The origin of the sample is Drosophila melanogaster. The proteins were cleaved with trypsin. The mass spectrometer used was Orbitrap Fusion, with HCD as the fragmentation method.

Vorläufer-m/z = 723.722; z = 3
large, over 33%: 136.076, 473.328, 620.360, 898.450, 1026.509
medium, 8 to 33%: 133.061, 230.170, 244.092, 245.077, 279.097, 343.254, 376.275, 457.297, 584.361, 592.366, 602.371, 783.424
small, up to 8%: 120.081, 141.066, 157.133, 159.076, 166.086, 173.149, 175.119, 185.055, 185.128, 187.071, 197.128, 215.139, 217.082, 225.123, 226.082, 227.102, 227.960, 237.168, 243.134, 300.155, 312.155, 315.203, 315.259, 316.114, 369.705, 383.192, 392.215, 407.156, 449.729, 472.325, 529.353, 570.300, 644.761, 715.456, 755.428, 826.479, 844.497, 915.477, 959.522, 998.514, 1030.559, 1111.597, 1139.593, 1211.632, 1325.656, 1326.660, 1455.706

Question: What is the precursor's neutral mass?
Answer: 2168.144 Da = 3 × (m/z − 1.00728).

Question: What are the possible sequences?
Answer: {"(tmt)-LNYYDQLADELEPK(tmt)": "99%"}

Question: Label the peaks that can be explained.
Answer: 136.076 [imm(Y)]; 157.133 [int(LA-CO)]; 159.076 [int(AD-CO)]; 185.128 [int(LA)]; 187.071 [int(AD)]; 215.139 [int(EL-CO)]; 217.082 [int(DE-CO)]; 225.123 [int(EL-H2O)]; 227.102 [int(EP)]; 230.170 [cleaved tag]; 237.168 [y2^2]; 243.134 [int(EL)]; 244.092 [int(DQ)]; 245.077 [int(DE)]; 279.097 [int(YD)]; 300.155 [int(LAD)]; 315.259 [a1]; 316.114 [int(ADE)]; 343.254 [b1]; 376.275 [y1]; 407.156 [int(YDQ)]; 457.297 [b2]; 473.328 [y2]; 584.361 [y3-H2O]; 592.366 [a3]; 602.371 [y3]; 620.360 [b3]; 715.456 [y4]; 755.428 [a4]; 783.424 [b4]; 826.479 [y5-H2O]; 844.497 [y5]; 898.450 [b5]; 959.522 [y6]; 998.514 [a6]; 1026.509 [b6]; 1030.559 [y7]; 1111.597 [a7]; 1139.593 [b7]; 1325.656 [b9]; 1326.660 [b9 M+1]

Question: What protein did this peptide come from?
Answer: Laminin subunit alpha (LanA, Q00174), residues 2150 to 2163 (not unique: other genes encoding it, 1).

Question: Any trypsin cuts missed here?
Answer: Missed sites: 0.